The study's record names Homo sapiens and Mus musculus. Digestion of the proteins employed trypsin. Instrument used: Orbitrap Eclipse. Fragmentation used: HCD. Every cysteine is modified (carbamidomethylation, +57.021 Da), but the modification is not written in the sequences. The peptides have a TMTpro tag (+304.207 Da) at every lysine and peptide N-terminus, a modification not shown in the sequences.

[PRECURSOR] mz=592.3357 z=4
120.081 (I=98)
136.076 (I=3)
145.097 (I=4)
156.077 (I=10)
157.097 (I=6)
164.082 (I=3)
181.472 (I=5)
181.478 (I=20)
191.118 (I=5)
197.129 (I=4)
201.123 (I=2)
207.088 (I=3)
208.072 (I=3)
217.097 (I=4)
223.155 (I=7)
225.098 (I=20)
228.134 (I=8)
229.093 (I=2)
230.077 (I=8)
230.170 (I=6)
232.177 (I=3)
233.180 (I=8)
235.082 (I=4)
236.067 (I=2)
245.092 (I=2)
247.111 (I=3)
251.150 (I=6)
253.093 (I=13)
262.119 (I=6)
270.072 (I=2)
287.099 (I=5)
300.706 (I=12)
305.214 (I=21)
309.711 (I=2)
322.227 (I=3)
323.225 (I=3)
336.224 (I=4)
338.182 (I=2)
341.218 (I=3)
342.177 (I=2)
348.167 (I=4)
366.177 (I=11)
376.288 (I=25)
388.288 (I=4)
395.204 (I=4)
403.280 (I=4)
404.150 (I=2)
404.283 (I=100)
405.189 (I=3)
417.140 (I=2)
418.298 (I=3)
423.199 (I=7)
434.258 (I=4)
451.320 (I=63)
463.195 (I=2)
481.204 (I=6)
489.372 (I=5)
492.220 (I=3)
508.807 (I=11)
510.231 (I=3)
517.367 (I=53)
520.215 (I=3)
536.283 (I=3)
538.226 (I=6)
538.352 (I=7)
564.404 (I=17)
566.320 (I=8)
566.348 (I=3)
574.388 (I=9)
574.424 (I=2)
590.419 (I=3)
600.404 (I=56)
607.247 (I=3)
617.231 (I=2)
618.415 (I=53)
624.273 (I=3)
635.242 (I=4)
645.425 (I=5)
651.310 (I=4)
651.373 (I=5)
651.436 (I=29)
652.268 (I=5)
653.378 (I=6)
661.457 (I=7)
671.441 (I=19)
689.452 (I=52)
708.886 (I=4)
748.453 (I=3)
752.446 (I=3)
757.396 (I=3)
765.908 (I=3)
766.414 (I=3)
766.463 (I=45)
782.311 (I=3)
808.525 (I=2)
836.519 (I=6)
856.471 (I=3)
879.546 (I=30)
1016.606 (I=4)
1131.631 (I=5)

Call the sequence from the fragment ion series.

Converting the precursor at m/z 592.3357 (4+) to neutral mass gives 2365.314 Da.

y ladder, read from the C-terminal end, beginning with water plus a proton (19.018):
y1 451.320: +432.302 = K(+304.21)
y2 564.404: +113.084 = L/I
y3 651.436: +87.032 = S
y4 766.463: +115.027 = D
y5 879.546: +113.083 = L/I
y6 1016.606: +137.060 = H
y7 1131.631: +115.025 = a mass that would fit D
Gap between the last y ion and the whole peptide (MH+): 1234.69 = a gap, not read here

Reading the b ions from the N-terminus, with a proton (1.007) as the start:
b1 404.283: +403.276 = V with the terminal +304.21
b2 517.367: +113.084 = L/I
b3 618.415: +101.048 = T
b4 689.452: +71.037 = A
b5 836.519: +147.067 = F

Given the precursor mass, the b ion at 836.519 and the y ion at 1131.631 break bonds that are 399.18 apart: a gap, not read here

Putting the steps together: VLTAF<399.18><115.025>HLDSLK. This is not a full sequence. Mass does not tell L from I, so L stands for either.

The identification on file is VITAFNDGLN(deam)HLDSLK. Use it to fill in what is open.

399.18 = NDGL (calculated 399.175)
115.025 = N(deam) (calculated 115.027)
Total: 2365.314 Da calculated, 2365.314 Da from the precursor.

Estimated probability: 0.99
Peaks accounted for:
Imm-F 120.081
int(SL) 201.123
int(HL-CO) 223.155
int(N(deam)H-CO) 225.098
int(ND) 230.077
int(HL) 251.150
int(N(deam)H) 253.093
int(FN) 262.119
int(NDG) 287.099
tag ion 305.214
int(LN(deam)H) 366.177
a1 376.288
b1 404.283
int(GLN(deam)H) 423.199
y1 451.320
int(N(deam)HLD) 481.204
a2 489.372
y6++ 508.807
b2 517.367
y2 564.404
y7++ 566.320
a3 590.419
b3-H2O 600.404
b3 618.415
y9++ 651.373
y3 651.436
a4 661.457
b4-H2O 671.441
b4 689.452
y10++ 708.886
y4-H2O 748.453
y11-NH3++ 757.396
y11++ 765.908
y11++ isotope 766.414
y4 766.463
a5 808.525
b5 836.519
y5 879.546
y6 1016.606
y7 1131.631